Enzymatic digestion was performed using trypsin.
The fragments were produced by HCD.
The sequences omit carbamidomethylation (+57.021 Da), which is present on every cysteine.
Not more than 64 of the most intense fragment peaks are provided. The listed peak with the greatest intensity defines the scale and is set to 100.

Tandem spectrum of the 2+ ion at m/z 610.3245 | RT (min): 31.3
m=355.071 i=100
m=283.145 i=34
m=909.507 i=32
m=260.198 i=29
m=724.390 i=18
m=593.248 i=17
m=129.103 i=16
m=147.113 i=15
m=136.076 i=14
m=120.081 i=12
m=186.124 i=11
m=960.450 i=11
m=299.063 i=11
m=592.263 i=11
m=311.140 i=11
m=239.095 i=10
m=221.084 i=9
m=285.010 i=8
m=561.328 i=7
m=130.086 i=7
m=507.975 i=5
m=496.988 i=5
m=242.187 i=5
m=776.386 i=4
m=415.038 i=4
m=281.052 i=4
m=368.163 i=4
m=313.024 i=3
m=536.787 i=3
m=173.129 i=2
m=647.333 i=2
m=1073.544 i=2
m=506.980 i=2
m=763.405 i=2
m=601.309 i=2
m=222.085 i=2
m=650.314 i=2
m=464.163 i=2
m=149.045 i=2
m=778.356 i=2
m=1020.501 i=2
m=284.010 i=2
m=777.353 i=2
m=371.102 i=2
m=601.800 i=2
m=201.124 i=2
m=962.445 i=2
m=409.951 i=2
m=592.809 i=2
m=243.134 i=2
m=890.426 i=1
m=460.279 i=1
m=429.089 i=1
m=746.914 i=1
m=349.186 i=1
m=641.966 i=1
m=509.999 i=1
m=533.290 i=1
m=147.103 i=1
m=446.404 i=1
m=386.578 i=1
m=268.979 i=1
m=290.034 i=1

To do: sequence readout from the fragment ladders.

The uncharged mass of the precursor at m/z 610.3245 (2+) is 1218.634 Da.

Take water plus a proton (19.018) as the start and read the y series from the C-terminus:
y1 147.113: +128.095 = K
y2 260.198: +113.085 = L/I
y4 460.279: +200.081 = a gap that may be A + E (this step gives no order)
y5 561.328: +101.049 = T
y6 724.390: +163.062 = Y
y8 909.507: +185.117 = a gap that may be G + K (this step gives no order)
Last y ion to whole peptide (MH+): 310.13 = a gap that may be F + Y (this step gives no order)

b series, N-terminal residue first, counted from a proton (1.007):
b2 311.140: +310.133 = a gap that may be F + Y (this step gives no order)
b3 368.163: +57.023 = G
b 960.450: +592.287 = an open gap
b 1073.544: +113.094 = L/I
Subtracting water and the last b ion from MH+: 128.09 = K

The complement of y 724.390 lies 128.10 from b 368.163: K

Combined: [310.133]GKYT[200.081]LK. These steps give only the mass of each gap. Mass does not tell L from I, so L stands for either.

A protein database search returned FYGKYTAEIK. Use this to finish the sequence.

310.133 Da is FY, whose residues add up to 310.132.
200.081 Da is AE, whose residues add up to 200.080.
Its calculated mass is 1218.628 Da, and the precursor gives 1218.634.

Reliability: 99%
Ions assigned: 120.081 -> immonium F; 129.103 -> y1-H2O; 130.086 -> y1-NH3; 136.076 -> immonium Y; 147.113 -> y1; 186.124 -> internal GK; 242.187 -> y2-H2O; 243.134 -> internal EI; 260.198 -> y2; 283.145 -> a2; 311.140 -> b2; 349.186 -> internal YGK; 368.163 -> b3; 460.279 -> y4; 536.787 -> y9²⁺; 561.328 -> y5; 724.390 -> y6; 909.507 -> y8; 960.450 -> b8; 1073.544 -> b9